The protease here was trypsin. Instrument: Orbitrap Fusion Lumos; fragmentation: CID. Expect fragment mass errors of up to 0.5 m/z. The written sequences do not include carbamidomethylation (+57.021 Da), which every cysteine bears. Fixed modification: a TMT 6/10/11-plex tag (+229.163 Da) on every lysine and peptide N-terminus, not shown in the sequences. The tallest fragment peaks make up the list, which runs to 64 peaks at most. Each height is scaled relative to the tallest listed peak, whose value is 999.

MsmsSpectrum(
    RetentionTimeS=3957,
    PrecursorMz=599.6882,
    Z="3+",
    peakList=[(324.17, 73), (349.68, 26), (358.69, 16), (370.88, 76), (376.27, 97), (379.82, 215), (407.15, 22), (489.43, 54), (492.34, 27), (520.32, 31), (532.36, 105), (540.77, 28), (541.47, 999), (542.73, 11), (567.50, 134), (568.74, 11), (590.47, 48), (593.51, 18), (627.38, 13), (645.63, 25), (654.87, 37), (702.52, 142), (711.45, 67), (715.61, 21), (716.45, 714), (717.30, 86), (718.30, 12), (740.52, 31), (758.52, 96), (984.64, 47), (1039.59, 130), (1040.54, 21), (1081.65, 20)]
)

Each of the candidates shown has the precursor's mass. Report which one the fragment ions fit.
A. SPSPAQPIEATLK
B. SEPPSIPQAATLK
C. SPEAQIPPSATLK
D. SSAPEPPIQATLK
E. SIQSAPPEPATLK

E, peptide SIQSAPPEPATLK. The matched b and y ions number 4 for A, 4 for B, 4 for C, 4 for D and 13 for E.

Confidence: 99%
Peak identities: 376.27 y1, 489.43 y2, 590.47 y3, 758.52 y5, 379.82 y5^2, 984.64 y7, 1081.65 y8, 541.47 y8^2, 716.45 b5, 407.15 b6^2, 1039.59 b8, 520.32 b8^2, 654.87 b11^2, 711.45 b12^2, 740.52 y5-18, 532.36 y8-18^2, 702.52 b12-18^2, 717.30 b5+i, 1040.54 b8+i